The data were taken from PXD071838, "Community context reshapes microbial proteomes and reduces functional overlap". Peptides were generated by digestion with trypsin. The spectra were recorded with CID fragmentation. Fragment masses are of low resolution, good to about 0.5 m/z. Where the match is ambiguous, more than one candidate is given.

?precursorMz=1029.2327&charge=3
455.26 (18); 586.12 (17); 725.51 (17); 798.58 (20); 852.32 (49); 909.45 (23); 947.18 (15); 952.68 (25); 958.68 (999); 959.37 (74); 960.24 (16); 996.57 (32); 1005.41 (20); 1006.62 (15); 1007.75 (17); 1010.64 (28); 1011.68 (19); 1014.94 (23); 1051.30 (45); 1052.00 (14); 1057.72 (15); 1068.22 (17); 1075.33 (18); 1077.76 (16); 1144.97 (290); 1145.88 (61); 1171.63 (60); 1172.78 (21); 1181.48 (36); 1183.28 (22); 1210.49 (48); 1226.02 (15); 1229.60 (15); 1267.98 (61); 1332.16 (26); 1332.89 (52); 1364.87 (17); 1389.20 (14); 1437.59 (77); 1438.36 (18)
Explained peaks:
852.32 → y(16)++
909.45 → y(17)++
1014.94 → y(19)++
1144.97 → y(21)++
1210.49 → y(22)++
1267.98 → y(23)++
1332.16 → y(24)++
1437.59 → y(26)++
996.57 → y(27)+++
798.58 → b(7)
1171.63 → b(10)
1181.48 → b(21)++
1172.78 → b(10) iso1
Proposed sequence: VLPIEDMPYLPN(deam)GRPLDIVLNPLGVPSR
Estimated probability: 85%
Could also be: anything else [15%]
Mods: deamidation on N12
Theoretical neutral mass: 3084.6682 Da
Error: +2.6 ppm
Backbone bonds with an ion: 11 of 27
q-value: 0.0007
Precursor neutral mass: 3084.676 Da